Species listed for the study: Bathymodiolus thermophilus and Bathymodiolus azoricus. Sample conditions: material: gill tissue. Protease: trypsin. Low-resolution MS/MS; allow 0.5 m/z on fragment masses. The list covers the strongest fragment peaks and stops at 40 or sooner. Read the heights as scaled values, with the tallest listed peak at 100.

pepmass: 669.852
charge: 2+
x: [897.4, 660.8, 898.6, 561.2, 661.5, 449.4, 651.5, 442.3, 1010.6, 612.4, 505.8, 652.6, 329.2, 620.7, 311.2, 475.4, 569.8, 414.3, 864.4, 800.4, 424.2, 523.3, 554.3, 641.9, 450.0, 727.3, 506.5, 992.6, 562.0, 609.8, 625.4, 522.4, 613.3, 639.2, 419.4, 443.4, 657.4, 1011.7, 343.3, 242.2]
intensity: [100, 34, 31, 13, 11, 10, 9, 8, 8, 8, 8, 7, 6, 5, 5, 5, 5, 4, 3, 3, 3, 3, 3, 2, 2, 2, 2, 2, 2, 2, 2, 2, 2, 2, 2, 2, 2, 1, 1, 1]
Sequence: VTQLPGMHGATAR (confidence 99%)
Modified residues: none
Molecular formula: C56H95N19O17S
Order not shown by the fragments: V1-T2, G6-M7, G9-R13
Fragment assignments: [(311.2, "b3-H2O"), (414.3, "a4"), (424.2, "b4-H2O"), (442.3, "b4"), (443.4, "b4 isotope"), (449.4, "y9++"), (475.4, "y5"), (505.8, "y10++"), (522.4, "b5-NH3"), (561.2, "y11-H2O++ or y11-NH3++"), (569.8, "y11++"), (612.4, "y6"), (613.3, "y6 isotope"), (660.8, "precursor-H2O++"), (727.3, "b7"), (800.4, "y8"), (864.4, "b8"), (897.4, "y9"), (898.6, "y9 isotope"), (1010.6, "y10"), (1011.7, "y10 isotope")]